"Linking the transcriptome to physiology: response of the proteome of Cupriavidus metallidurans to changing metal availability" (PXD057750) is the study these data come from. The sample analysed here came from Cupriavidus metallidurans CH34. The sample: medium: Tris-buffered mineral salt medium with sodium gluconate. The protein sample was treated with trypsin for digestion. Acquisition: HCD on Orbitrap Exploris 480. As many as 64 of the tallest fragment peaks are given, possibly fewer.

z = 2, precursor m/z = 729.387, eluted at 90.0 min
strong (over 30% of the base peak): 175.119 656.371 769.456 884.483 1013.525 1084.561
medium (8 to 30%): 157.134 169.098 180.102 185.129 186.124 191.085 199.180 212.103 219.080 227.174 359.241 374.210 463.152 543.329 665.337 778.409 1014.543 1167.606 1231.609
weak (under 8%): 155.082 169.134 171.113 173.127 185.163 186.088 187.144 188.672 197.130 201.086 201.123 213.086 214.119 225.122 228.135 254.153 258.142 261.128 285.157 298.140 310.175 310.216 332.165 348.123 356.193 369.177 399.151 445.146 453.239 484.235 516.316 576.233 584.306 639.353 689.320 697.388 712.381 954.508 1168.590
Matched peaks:
656.371 y6
1084.561 y10
769.456 y7
1013.525 y9
884.483 y8
175.119 y1
199.180 a2
227.174 b2
374.210 b3
1167.606 y11-CH4SO
191.085 internal M[+15.9949]A-CO
219.080 internal M[+15.9949]A
463.152 internal M[+15.9949]AED
359.241 y3
185.129 internal AL
1231.609 y11
157.134 internal AL-CO
169.098 internal PA
689.320 b6
261.128 internal LM[+15.9949]
348.123 internal M[+15.9949]AE
639.353 y6-NH3
298.140 internal PAE
369.177 internal PAEA
332.165 internal LM[+15.9949]A
697.388 prec-CH4SO^2+
201.086 internal AE
Call: LLM[+15.9949]AEDIPAEALR (99%)
Modifications: oxidation on M3; Monoisotopic mass: 1456.7596 Da; Share of listed intensity explained: 69%; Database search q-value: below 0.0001; Protein: ATPase, AAA family (Rmet_0986, Q1LPQ4)